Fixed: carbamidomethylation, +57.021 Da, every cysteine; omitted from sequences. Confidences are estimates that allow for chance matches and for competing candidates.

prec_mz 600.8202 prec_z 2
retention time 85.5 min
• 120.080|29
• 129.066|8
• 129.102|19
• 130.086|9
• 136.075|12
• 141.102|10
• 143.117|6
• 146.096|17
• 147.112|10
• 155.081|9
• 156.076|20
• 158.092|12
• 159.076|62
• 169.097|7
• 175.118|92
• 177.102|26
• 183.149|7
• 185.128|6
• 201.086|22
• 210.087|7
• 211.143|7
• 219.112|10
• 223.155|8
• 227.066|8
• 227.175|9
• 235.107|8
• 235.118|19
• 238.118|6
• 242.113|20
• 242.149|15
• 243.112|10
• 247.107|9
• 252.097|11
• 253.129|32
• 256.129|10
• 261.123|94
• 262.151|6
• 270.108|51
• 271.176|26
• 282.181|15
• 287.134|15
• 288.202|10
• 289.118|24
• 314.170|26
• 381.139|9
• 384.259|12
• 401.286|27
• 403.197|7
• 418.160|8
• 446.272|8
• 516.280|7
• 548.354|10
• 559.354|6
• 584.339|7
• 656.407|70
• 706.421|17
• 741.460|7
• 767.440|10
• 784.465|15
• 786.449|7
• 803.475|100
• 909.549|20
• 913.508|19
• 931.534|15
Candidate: [Delta:H(2)C(2)]-DQQPGTFLLR
Estimated confidence: 85%
Competing matches: n/a
Modifications: an acetaldehyde adduct on the N-terminus | Bonds covered: 7 of 9 | Protein match: Signal transducer and activator of transcription 1-alpha/beta (STAT1, P42224) | Protein's organism: Homo sapiens | Order not shown by the fragments: D1-Q2, G5-T6
Identified fragments: 120.08 -> Imm-F, 158.09 -> y1-NH3, 175.12 -> y1, 238.12 -> PGT-H2O internal, 242.11 -> a2, 252.10 -> b2-H2O, 256.13 -> PGT internal, 270.11 -> b2, 271.18 -> y2-NH3, 288.20 -> y2, 381.14 -> b3-NH3, 384.26 -> y3-NH3, 401.29 -> y3, 403.20 -> PGTF internal, 516.28 -> PGTFL internal, 548.35 -> y4, 706.42 -> y6, 786.45 -> y7-NH3, 803.48 -> y7, 931.53 -> y8

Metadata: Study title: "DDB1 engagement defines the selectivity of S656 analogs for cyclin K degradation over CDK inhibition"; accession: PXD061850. Organism of origin: Homo sapiens. Conditions of this sample: strain: OCI-AML5; material: cells. The proteins were cleaved with trypsin. For these measurements the instrument was Q Exactive HF and fragmentation was done by HCD.